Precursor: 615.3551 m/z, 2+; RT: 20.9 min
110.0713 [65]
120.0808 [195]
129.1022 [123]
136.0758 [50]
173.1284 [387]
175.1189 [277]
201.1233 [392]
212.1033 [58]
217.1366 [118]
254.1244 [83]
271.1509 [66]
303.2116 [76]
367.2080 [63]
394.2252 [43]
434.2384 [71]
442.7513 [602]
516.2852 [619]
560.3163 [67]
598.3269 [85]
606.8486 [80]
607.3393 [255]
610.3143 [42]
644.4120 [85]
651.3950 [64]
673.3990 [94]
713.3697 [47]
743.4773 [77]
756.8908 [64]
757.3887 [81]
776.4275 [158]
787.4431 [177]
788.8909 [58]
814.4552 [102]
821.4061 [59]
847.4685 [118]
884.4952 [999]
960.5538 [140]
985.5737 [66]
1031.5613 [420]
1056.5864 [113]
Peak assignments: y1 = 175.12, y2 = 303.21, y5 = 644.41, y6 = 743.48, y8 = 985.57, a2 = 217.14, prec-NH3(2+) = 606.85
Assignment: MLNQVVELKR
Probability: 90%
Modifications: none; Theoretical neutral mass: 1228.6962 Da; Share of listed intensity explained: 12%; Backbone bonds with an ion: 5 of 9; Protein: FeS assembly SUF system protein SufT (Amuc_1600, B2ULN3); Measured neutral mass: 1228.696 Da
Likely also present: TVFPNLQEKR, 2+, precursor 616.34. Ions: b2 = 201.12, y4 = 560.32, y5 = 673.40, y6 = 787.44, y7 = 884.50, y8 = 1031.56

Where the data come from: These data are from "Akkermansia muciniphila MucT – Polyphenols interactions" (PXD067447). This sample is of Akkermansia muciniphila ATCC BAA-835 origin. Sample details: strain: MucT (ATCC BAA-835); material: cells; medium: basal medium; treatment: vehicle control; time: 12 h. The proteins had been digested by trypsin. The peptide ions were fragmented by HCD; the mass spectrometer was Orbitrap Exploris 480.